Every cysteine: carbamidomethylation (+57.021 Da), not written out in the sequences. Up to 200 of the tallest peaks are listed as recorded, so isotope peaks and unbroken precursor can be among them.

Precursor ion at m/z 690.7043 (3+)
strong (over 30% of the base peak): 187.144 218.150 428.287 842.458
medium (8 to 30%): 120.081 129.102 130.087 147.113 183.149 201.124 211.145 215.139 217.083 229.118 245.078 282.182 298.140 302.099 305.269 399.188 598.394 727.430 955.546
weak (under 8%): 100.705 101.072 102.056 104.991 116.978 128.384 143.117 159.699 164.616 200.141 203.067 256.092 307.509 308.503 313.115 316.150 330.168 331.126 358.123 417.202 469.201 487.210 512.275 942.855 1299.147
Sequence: TLDSLVGGTDGVLDEGLPLAK (confident)
Molecular formula: C90H152N22O33 | Theoretical neutral mass: 2069.0892 Da | Mass error: +0.9 ppm | Matched intensity: 84% | Neutral mass: 2069.091 Da
Peak labels:
mz,ion
147.113,y_1 +K
218.150,y_2 +A
428.287,y_4 +PL
598.394,y_6 +GL
727.430,y_7 +E
842.458,y_8 +D
955.546,y_9 +L
215.139,b_2 +TL
330.168,b_3 +D
417.202,b_4 +S
129.102,y_1-H2O
130.087,y_1-NH3
200.141,y_2-H2O
201.124,y_2-NH3
399.188,b_4-H2O
512.275,b_5-H2O
187.144,a_2
183.149,int(LP-CO)
203.067,int(DS)
211.145,int(LP)
217.083,int(TD)
229.118,int(LD)
245.078,int(DE)
282.182,int(PLA)
298.140,int(LDS-H2O)
302.099,int(DEG)
316.150,int(LDS)
331.126,int(GGTD)
102.056,immonium E

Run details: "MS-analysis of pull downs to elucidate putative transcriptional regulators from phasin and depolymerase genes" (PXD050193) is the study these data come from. This one is from Cupriavidus necator H16. The sample: strain: Re2058/pCB113 (derived from H16); material: promoter pull-down eluate from crude protein extract; medium: mineral salts medium with canola oil and urea; treatment: promoter DNA pull-down. The enzyme used for digestion was trypsin. Instrument: Q Exactive HF. These are deconvoluted peaks, so an ion of higher charge, the precursor included, can appear at its 1+ m/z.